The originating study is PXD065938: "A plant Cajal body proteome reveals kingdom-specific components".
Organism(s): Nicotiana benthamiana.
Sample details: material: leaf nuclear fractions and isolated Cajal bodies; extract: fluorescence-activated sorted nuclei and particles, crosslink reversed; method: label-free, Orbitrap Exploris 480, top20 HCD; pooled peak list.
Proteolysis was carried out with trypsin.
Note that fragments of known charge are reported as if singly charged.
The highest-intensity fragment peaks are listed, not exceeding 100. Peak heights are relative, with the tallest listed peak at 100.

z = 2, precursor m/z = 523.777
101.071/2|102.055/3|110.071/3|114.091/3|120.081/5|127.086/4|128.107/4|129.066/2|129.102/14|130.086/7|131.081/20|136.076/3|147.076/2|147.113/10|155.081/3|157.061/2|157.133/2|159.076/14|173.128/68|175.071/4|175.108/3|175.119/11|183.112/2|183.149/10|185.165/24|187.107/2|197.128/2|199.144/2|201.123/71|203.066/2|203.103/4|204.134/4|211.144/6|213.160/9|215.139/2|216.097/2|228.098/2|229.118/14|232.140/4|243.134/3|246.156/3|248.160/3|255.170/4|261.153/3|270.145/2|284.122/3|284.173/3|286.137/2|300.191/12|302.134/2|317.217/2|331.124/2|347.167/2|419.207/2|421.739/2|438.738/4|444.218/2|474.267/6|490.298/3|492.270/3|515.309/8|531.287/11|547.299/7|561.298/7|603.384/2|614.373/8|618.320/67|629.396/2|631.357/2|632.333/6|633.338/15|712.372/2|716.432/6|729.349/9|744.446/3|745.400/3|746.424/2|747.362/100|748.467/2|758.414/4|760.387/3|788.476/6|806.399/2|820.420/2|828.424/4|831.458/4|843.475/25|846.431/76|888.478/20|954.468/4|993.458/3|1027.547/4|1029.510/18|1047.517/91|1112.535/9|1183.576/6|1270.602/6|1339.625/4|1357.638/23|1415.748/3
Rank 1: SLVEGSGLER 99%
Mods: none
Molecular formula: C43H75N13O17
Monoisotopic mass: 1045.5404 Da
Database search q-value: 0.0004
Protein match: ENHANCER OF AG-4 protein 2 isoform X1 (LOC107798599, A0AC58SCM5)
Residues: 158-167
Neutral mass: 1045.539 Da
Matched peaks:
E immonium	102.055
a2	173.128
y1	175.119
b2-H2O	183.112
int. LV-CO	185.165
b2	201.123
int. LV	213.160
int. LE-CO	215.139
int. VE	229.118
int. LE	243.134
int. VEG	286.137
b3	300.191
int. EGSG	331.124
y4	474.267
y5	561.298
y6	618.320
y7-H2O	729.349
y7	747.362
y8-H2O	828.424
y8	846.431